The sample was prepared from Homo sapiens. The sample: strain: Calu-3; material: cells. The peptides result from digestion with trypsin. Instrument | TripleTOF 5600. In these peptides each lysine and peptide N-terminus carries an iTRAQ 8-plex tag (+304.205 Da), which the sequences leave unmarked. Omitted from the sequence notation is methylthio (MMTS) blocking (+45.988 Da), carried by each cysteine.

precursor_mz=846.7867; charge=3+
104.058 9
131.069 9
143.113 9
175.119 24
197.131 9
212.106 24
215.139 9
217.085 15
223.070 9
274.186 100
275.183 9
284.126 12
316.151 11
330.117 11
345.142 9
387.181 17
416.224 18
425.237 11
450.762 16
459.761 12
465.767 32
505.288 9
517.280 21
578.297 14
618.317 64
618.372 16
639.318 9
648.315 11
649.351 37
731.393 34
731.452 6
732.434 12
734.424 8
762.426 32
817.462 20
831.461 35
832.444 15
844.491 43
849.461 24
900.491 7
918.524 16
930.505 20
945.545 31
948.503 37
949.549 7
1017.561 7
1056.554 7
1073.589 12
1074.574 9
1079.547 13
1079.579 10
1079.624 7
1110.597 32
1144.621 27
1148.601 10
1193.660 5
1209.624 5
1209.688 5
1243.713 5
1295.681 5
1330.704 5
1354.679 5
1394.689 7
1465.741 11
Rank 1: TGDAISVMSEVAQTLLTQDVR (prob. 0.99)
Molecular formula: C100[13C]7H184N29[15N]O38S | Precursor error: +2.7 ppm | Matched intensity: 55% | Bonds covered: 15 of 20 | Protein's organism: Homo sapiens | Neutral mass: 2537.338 Da | Order not shown by the fragments: T1-D3, V7-M8, S9-E10, Q18-D19
Peaks accounted for:
y1	175.119
y2	274.186
y4	517.280
y5	618.317
y6	731.393
y7	844.491
y8	945.545
y9	1073.589
y10	1144.621
y11	1243.713
b3	578.297
b4	649.351
b5	762.426
b6	849.461
b8	1079.579
b11	1394.689
b12	1465.741
y9-NH3	1056.554
b6-H2O	831.461
b7-H2O	930.505
b9-H2O	1148.601
internal-TL	215.139
internal-SEV	316.151
internal-TQD	345.142